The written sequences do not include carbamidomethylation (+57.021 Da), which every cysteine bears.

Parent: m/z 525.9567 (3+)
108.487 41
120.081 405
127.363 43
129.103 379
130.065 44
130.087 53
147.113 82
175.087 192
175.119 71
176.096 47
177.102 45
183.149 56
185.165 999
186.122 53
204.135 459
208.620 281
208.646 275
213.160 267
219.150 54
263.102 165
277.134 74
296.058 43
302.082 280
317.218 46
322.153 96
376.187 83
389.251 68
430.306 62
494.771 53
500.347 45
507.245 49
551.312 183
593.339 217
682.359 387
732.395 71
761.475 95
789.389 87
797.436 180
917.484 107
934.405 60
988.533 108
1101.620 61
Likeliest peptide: IVFDLAKEDDLLGK
Probability correct: 0.99
Chemical formula: C72H118N16O23 | Calculated mass: 1574.8556 Da | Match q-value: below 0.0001 | Taxon: Liquorilactobacillus hordei
Peak assignments:
147.113	y1
204.135	y2
317.218	y3
430.306	y4
789.389	y7
917.484	y8
988.533	y9
494.771	y9^2
1101.620	y10
551.312	y10^2
682.359	y12^2
213.160	b2
129.103	y1-H2O
130.087	y1-NH3
186.122	y2-H2O
185.165	a2
263.102	internal FD
376.187	internal FDL
120.081	imm F

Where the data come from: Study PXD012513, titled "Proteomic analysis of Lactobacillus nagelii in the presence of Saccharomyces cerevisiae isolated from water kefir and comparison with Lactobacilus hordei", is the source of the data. Recorded for this sample: organism: Liquorilactobacillus hordei; strain: TMW 1.1822; material: whole culture cells; treatment: none (single culture); time: 10 hour; medium: water kefir medium. Digested with trypsin. Run on Q Exactive HF, fragmented with HCD.